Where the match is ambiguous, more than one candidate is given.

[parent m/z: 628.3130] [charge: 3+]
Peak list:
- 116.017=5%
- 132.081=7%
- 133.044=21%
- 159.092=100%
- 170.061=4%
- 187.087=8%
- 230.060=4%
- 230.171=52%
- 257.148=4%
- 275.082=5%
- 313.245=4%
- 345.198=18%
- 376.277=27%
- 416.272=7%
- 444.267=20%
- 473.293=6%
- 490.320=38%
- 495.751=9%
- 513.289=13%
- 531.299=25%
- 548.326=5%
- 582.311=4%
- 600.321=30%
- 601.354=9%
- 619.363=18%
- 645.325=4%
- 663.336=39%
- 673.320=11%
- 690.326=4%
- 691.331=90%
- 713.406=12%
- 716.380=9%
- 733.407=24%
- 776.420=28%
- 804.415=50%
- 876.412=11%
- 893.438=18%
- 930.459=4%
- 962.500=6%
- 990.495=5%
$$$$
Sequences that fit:
1. [TMT6plex]-N[Deamidated]VSC[Carbamidomethyl]LWC[Carbamidomethyl]NENK[TMT6plex] | 99%
PTMs: a TMT 6/10/11-plex tag on the N-terminus, deamidation on N1, carbamidomethylation on C4, carbamidomethylation on C7 and a TMT 6/10/11-plex tag on K11
Formula: C74[13C]8H129N19[15N]2O25S2
Theoretical neutral mass: 1881.9119 Da
Cleavages seen: 10 of 10
Protein match: Pituitary tumor-transforming gene 1 protein-interacting protein (Pttg1ip, Q8R143)
Location: 51-61
Order taken from the database: none
Ion assignments:
y1 +K[TMT6plex]: 376.277
y2 +N: 490.320
y3 +E: 619.363
y4 +N: 733.407
y5 +C[Carbamidomethyl]: 893.438
b1 +[TMT6plex]-N[Deamidated]: 345.198
b2 +V: 444.267
b3 +S: 531.299
b4 +C[Carbamidomethyl]: 691.331
b5 +L: 804.415
b6 +W: 990.495
y2-NH3: 473.293
y3-H2O: 601.354
y4-NH3: 716.380
y5-NH3: 876.412
b3-H2O: 513.289
b4-H2O: 673.320
a2: 416.272
a4: 663.336
a5: 776.420
a6: 962.500
internal C[Carbamidomethyl]N: 275.082
immonium C(cam): 133.044
immonium W: 159.092
tag ion: 230.171

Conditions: The sample material stems from Mus musculus. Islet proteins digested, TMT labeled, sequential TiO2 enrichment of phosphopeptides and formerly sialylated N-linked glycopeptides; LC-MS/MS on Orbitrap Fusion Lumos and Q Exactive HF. Recorded for this sample: strain: C57BL/6J; material: pancreatic islets.